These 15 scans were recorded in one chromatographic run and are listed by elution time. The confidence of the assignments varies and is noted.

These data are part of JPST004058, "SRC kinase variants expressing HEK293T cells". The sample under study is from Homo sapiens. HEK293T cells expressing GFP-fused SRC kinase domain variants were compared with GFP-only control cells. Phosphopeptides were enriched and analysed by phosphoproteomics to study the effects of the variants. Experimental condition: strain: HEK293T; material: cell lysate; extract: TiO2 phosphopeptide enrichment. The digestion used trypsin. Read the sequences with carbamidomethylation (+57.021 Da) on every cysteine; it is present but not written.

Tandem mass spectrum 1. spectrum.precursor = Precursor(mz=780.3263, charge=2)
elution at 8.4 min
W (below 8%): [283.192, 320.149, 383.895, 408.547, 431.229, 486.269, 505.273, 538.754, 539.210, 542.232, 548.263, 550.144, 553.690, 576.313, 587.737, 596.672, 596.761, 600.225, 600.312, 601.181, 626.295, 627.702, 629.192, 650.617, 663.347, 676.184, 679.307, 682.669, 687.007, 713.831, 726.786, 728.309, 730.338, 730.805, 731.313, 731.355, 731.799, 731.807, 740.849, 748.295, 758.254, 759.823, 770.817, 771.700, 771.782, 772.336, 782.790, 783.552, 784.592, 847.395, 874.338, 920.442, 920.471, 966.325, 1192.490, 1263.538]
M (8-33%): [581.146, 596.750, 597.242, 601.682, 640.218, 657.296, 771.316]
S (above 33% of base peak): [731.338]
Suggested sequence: RGSGS(ph)DQESQSVSR, 60%; or RGS(ph)GSDQESQSVSR, 25%
Protein match: Zinc finger protein 536 (ZNF536, O15090)
Peak identities under the best match:
731.34 precursor-H3PO4^2+
771.32 precursor-H2O^2+
640.22 b6
920.44 y8
576.31 y5
966.33 b9-H2O
542.23 b6-H3PO4
600.23 b11^2+
431.23 y4-NH3
663.35 y6

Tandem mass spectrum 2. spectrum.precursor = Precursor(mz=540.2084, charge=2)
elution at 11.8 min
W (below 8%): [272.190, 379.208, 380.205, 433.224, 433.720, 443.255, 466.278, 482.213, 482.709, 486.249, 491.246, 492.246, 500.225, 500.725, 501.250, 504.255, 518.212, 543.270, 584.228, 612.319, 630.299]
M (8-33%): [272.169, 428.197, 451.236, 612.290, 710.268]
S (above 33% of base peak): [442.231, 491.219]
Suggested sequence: GS(ph)PRYS(ph)PR, 99%
Intensity explained: 51%
Protein match: Serine/arginine-rich splicing factor 1 (SRSF1, Q07955)
Peak identities:
491.22 precursor-H3PO4^2+
710.27 b6-H3PO4
272.17 y2
428.20 y6^2+
379.21 y6-H3PO4^2+
380.21 b4-H3PO4
504.26 y4-H3PO4
543.27 b5-H3PO4
584.23 y4-H2O

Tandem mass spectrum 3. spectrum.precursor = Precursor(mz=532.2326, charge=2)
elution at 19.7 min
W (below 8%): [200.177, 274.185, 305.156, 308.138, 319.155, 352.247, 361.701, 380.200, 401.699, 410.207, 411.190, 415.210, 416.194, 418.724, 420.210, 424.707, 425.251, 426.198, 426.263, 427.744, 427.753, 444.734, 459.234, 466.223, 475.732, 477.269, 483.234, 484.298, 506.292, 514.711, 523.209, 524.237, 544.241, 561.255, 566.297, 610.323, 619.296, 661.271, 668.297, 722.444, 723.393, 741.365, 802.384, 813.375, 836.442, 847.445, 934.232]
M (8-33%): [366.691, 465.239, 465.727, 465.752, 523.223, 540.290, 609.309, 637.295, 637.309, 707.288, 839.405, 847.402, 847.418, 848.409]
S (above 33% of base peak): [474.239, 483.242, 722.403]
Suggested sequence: ENLS(ph)DHLR, 99%
Intensity explained: 32%
Protein match: NK-tumor recognition protein (NKTR, P30414)
Peak identities:
722.40 y6-H3PO4
483.24 precursor-H3PO4^2+
609.31 y5-H3PO4
707.29 y5
523.22 precursor-H2O^2+
540.29 y4
361.70 y6-H3PO4^2+
305.16 y5-H3PO4^2+
836.44 y7-H3PO4
418.72 y7-H3PO4^2+
426.20 b4-H3PO4

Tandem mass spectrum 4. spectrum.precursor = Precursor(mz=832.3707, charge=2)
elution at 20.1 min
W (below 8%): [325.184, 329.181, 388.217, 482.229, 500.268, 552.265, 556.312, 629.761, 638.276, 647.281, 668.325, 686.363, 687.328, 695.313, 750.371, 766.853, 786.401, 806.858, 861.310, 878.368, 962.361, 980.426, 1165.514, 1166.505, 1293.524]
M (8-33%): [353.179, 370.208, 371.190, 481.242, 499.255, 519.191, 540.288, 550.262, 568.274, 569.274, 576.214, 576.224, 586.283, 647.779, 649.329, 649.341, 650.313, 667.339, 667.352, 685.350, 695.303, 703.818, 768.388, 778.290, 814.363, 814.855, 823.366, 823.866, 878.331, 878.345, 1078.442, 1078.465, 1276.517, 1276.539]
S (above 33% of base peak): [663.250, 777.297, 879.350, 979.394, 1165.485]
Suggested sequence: EQLQSVTTNSGY(ph)TR, 99%
Intensity explained: 64%
Protein match: TP53-binding protein 1 (TP53BP1, Q12888)
Peak identities:
979.39 y8
1165.49 y10
777.30 y6
663.25 y5
685.35 b6
481.24 b4-H2O
703.82 y12^2+
878.35 y7
371.19 b3
353.18 b3-H2O
568.27 b5-H2O
823.87 precursor-NH3^2+
667.34 b6-H2O
586.28 b5
1276.52 y11-NH3
1078.47 y9
823.37 precursor-H2O^2+
499.26 b4
576.21 y4
370.21 internal QLQ
768.39 b7-H2O
695.30 y12-NH3^2+
519.19 y3
647.28 y11^2+
786.40 b7
962.36 y8-NH3
329.18 internal LQS
482.23 b4-NH3
1293.52 y11
638.28 y11-H2O^2+
668.33 b6-NH3
861.31 y7-NH3

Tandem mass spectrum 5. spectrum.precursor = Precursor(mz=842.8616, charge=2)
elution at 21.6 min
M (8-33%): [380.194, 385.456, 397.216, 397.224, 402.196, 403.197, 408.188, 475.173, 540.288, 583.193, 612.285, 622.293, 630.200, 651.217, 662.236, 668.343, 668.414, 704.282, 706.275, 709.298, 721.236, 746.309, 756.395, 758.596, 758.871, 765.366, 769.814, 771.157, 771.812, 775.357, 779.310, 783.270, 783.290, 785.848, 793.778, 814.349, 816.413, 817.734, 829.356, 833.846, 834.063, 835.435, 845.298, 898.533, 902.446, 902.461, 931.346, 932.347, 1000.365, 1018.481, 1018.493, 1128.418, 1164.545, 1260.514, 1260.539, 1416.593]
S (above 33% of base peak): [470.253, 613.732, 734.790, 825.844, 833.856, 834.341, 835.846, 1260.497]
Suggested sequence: GPNGVY(ph)DFSQAHNAK, 99%
Intensity explained: 23%
Protein match: Melanoma-associated antigen D1 (MAGED1, Q9Y5V3)
Peak identities:
833.86 precursor-H2O^2+
1260.50 y10
834.34 precursor-NH3^2+
814.35 y14^2+
902.45 y8
651.22 b6-NH3
540.29 y5
1416.59 y12
668.34 y6
408.19 b5-NH3
783.27 b7

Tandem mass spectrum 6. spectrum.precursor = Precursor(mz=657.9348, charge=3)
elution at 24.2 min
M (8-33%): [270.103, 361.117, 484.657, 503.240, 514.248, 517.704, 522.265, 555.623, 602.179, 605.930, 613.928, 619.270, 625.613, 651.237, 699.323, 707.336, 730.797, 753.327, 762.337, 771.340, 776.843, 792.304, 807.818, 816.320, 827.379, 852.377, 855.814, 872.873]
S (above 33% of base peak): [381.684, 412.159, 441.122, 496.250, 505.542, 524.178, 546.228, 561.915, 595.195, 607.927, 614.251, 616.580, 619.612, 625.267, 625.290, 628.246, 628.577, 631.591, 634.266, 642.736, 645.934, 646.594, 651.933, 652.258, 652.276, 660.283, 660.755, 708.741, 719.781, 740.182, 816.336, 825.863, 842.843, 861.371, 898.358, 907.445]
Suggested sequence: ASENGHY(ph)ELEHLST(ph)PK, 60%; or ASENGHY(ph)ELEHLS(ph)TPK, 25%
Protein match: Snurportin-1 (SNUPN, O95149)
Peak identities under the best match:
625.29 y5
625.27 precursor-H3PO4^3+
652.26 precursor-NH3^3+
651.93 precursor-H2O^3+
381.68 y6^2+
898.36 y14-H2O^2+
842.84 y13^2+
270.10 b3-H2O
484.66 b8^2+
855.81 b14-H2O^2+
730.80 b12^2+

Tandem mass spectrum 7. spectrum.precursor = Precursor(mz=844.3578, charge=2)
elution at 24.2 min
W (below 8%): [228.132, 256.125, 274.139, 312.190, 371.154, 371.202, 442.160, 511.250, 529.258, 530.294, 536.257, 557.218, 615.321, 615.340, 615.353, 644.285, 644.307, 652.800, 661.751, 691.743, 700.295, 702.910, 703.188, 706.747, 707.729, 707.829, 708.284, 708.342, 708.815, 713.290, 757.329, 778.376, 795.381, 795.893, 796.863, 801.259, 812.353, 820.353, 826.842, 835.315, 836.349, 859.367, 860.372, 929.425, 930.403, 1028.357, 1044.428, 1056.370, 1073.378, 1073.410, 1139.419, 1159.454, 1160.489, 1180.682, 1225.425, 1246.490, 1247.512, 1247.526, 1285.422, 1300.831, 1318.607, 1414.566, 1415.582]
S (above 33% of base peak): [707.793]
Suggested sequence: SSVPASDDAY(ph)PEIEK, 90%
Intensity explained: 63%
Peak identities:
707.79 y12^2+
757.33 y13^2+
615.34 y5
511.25 b6-H2O
256.13 b3-H2O
1414.57 y12
1044.43 y8
644.29 b7
1159.45 y9
274.14 b3
557.22 internal PASDDA
1073.38 b10
795.38 precursor-H3PO4^2+
812.35 b9-H2O
371.15 internal PASD
529.26 b6
1246.49 y10

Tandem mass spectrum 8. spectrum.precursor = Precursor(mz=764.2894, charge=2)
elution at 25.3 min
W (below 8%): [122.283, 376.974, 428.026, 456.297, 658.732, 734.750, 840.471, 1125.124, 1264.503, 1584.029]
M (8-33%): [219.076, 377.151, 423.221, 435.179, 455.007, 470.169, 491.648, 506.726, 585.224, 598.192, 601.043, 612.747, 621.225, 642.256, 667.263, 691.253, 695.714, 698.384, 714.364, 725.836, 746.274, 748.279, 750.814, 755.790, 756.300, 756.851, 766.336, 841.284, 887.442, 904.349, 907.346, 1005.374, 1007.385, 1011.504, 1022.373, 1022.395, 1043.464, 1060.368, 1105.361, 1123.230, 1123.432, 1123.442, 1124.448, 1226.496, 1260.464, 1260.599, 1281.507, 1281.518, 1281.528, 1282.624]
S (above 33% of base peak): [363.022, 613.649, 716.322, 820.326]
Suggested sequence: DMGTTDSGPY(ph)FEK, 98%
Intensity explained: 24%
Protein match: Trinucleotide repeat-containing gene 6B protein (TNRC6B, Q9UPQ9)
Peak identities:
820.33 y6
612.75 y10^2+
746.27 y5-NH3
907.35 y7
423.22 y3
1005.37 y8-NH3
755.79 precursor-NH3^2+
219.08 a2
1022.40 y8
1105.36 b10
1281.51 y11
1123.43 y9
621.23 b6

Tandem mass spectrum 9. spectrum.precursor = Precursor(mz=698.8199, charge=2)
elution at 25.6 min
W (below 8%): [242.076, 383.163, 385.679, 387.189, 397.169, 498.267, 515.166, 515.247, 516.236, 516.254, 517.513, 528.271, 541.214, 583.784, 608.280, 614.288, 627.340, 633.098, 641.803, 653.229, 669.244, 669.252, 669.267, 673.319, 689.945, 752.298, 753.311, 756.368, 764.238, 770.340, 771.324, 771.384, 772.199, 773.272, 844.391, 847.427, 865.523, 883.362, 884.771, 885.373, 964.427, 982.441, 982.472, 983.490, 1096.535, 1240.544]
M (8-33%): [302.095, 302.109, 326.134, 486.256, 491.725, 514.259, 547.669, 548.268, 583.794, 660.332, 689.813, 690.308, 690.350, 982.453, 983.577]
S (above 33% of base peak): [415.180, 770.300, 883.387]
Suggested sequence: DDALVITHY(ph)NR, 99%
Intensity explained: 62%
Protein match: Zinc finger protein ZPR1 (ZPR1, O75312)
Peak identities:
883.39 y6
770.30 y5
415.18 b4
302.10 b3
982.45 y7
548.27 y8^2+
514.26 b5
690.31 precursor-NH3^2+
486.26 a5
583.79 y9^2+
491.73 y7^2+
689.81 precursor-H2O^2+
397.17 b4-H2O
627.34 b6
847.43 b8-H2O
752.30 y5-H2O
515.17 y3-NH3
387.19 a4
669.25 y4
964.43 y7-H2O

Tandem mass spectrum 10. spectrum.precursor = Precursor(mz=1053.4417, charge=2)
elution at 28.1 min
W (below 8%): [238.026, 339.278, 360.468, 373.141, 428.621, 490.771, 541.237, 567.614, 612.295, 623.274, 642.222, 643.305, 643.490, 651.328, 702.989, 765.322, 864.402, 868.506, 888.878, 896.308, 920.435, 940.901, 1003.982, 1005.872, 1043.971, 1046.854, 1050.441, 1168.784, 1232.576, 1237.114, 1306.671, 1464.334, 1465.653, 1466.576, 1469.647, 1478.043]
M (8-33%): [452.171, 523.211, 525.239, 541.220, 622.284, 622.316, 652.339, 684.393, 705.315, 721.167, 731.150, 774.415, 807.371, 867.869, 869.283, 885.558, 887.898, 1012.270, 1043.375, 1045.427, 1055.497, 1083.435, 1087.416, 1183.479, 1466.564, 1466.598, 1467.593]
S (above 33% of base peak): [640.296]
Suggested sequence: EDQPAVPGETQGDSY(ph)FTGK, 50%; or EDQPAVPGETQGDS(ph)YFTGK, 5%
Peak identities under the best match:
640.30 b6
541.22 b5
523.21 b5-H2O
1183.48 y10
452.17 b4-H2O
622.28 b6-H2O
373.14 b3
623.27 b6-NH3
1466.58 y13

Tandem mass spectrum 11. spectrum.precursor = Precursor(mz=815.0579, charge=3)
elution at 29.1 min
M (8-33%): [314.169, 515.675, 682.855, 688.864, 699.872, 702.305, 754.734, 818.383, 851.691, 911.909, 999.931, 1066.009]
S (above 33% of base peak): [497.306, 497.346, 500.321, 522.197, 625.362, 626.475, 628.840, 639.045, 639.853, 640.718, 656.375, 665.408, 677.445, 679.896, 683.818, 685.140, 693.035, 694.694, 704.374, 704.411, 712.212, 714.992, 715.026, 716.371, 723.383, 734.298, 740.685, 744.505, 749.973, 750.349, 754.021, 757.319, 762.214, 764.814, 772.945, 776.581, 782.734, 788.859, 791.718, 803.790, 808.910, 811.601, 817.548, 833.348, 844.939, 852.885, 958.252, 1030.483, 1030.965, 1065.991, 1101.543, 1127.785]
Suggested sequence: ALQALQNEPIPERS(ph)PQNGESGK, 55%
Peak identities:
1065.99 y19^2+
1030.48 y18^2+
497.31 b5
625.36 b6
852.89 y15^2+
702.31 y7-NH3

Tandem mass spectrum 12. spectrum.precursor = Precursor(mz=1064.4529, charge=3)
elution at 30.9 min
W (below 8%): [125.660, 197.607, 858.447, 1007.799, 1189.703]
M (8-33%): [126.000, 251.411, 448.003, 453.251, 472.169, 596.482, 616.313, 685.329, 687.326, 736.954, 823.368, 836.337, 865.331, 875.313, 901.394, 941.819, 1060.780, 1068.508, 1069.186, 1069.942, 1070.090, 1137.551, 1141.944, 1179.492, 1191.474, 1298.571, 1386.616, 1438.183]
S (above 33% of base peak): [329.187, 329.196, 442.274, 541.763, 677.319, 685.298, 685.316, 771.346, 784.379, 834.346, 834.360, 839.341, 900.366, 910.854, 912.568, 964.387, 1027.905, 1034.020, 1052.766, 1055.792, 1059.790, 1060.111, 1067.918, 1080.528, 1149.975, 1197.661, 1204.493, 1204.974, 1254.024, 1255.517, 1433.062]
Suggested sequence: RTCETGEPMEAESGDTSSEGPAQVY(ph)LPGR, 90%
Intensity explained: 33%
Protein match: Glutamate-rich WD repeat-containing protein 1 (GRWD1, Q9BQ67)
Peak identities:
442.27 y4
685.32 y5
1204.49 b23^2+
677.32 y12^2+
834.35 b7
910.85 b17-H2O^2+
1080.53 y9
771.35 y14^2+
1027.91 b19^2+
329.20 y3
784.38 y6
1254.02 b24^2+
1191.47 b10
1137.55 y10
1179.49 y22^2+

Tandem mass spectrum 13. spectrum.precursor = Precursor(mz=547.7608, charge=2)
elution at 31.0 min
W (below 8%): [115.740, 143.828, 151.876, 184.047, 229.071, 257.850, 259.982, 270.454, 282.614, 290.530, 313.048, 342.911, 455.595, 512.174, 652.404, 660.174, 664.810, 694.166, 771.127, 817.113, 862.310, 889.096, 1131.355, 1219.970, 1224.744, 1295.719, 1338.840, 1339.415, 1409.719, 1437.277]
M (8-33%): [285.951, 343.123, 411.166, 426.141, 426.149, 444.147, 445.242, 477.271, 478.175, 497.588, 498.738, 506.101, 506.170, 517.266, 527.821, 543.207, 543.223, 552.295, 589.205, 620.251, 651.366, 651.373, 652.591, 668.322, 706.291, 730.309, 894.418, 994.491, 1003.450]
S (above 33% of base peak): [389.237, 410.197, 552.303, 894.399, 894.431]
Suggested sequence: TVY(ph)VYLEK, 95%
Intensity explained: 32%
Protein match: Cohesin subunit SA-2 (STAG2, Q8N3U4)
Peak identities:
894.40 y6
552.30 y4
389.24 y3
543.22 b4
426.14 b3-H2O
506.17 internal Y(ph)VY
651.37 y5
444.15 b3
706.29 b5

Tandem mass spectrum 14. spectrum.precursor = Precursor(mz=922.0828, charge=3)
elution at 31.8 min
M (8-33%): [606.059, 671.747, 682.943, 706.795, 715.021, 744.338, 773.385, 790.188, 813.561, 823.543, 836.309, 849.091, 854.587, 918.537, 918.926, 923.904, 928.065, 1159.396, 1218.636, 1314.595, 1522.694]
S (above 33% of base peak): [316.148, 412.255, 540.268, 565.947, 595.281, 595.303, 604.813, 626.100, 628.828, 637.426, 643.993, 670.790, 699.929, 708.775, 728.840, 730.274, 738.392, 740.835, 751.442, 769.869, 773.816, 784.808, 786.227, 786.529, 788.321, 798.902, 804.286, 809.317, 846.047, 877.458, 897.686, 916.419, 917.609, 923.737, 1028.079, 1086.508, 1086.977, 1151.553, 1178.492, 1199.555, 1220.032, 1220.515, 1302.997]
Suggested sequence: TEHQVPSSVSS(ph)PDDAMVS(ph)PLKPAPK, 20%; or TEHQVPSS(ph)VSSPDDAMVS(ph)PLKPAPK, 15%; or TEHQVPS(ph)SVSSPDDAMVS(ph)PLKPAPK, 15%; or TEHQVPSSVS(ph)SPDDAMVS(ph)PLKPAPK, 10%
Peak identities under the best match:
916.42 precursor-NH3^3+
412.26 y4
773.82 b14^2+
595.28 b5
809.32 b15^2+
773.39 y14^2+
1218.64 y11

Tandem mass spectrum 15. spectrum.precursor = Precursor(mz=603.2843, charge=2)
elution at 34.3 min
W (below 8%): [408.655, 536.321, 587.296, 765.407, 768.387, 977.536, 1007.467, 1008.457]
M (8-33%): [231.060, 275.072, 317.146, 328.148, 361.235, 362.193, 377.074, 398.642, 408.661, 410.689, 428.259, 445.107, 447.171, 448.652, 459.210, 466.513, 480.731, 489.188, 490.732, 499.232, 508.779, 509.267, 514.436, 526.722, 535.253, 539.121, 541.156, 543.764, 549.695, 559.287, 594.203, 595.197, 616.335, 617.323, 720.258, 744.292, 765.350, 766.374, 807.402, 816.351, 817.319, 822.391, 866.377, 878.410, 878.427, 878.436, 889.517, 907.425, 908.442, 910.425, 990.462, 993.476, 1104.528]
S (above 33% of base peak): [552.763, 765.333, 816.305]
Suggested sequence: TPEIYLAY(ph)R, 95%
Intensity explained: 28%
Peak identities:
765.33 y5
552.76 y8^2+
878.41 y6
489.19 y3
543.76 y8-H2O^2+
1104.53 y8
616.34 internal PEIYL
328.15 b3
1007.47 y7